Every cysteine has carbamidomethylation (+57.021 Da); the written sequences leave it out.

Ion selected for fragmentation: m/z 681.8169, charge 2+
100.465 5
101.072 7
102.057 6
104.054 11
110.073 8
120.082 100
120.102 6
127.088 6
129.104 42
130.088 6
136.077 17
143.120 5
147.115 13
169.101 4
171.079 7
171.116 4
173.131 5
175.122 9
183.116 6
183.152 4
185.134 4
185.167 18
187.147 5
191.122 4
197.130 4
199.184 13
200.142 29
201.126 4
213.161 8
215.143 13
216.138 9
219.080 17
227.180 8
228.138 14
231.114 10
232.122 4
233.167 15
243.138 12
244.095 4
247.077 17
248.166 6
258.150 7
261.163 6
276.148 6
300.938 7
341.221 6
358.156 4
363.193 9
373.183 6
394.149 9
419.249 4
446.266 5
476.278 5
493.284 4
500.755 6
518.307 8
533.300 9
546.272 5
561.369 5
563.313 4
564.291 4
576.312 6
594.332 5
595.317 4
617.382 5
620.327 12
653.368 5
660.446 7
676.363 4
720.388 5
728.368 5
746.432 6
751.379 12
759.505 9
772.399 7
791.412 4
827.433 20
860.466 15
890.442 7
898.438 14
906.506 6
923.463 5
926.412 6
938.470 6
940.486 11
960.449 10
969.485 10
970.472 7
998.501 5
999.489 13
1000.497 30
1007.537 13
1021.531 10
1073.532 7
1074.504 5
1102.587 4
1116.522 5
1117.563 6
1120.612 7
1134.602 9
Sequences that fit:
- DMFAFMGSLDTK - 99%
Formula: C60H91N13O19S2
Calculated mass: 1361.5996 Da
Share of listed intensity explained: 32%
Bonds covered: 10 of 11
Organism: Homo sapiens
What each peak is: [(104.05, "immonium M"), (120.08, "immonium F"), (129.10, "y1-H2O"), (130.09, "y1-NH3"), (147.12, "y1"), (219.08, "a2"), (247.08, "b2"), (248.17, "y2"), (258.15, "int GSL"), (363.19, "y3"), (394.15, "b3"), (476.28, "y4"), (546.27, "y5-NH3"), (563.31, "y5"), (620.33, "y6"), (751.38, "y7"), (898.44, "y8"), (969.49, "y9")]

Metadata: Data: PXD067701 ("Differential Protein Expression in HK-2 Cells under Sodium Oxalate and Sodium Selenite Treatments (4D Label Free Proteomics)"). Origin (species): Homo sapiens. Conditions of this sample: strain: HK-2; material: cells. Enzyme used for proteolysis: trypsin. The instrument in this experiment was Q Exactive; ions were fragmented by HCD.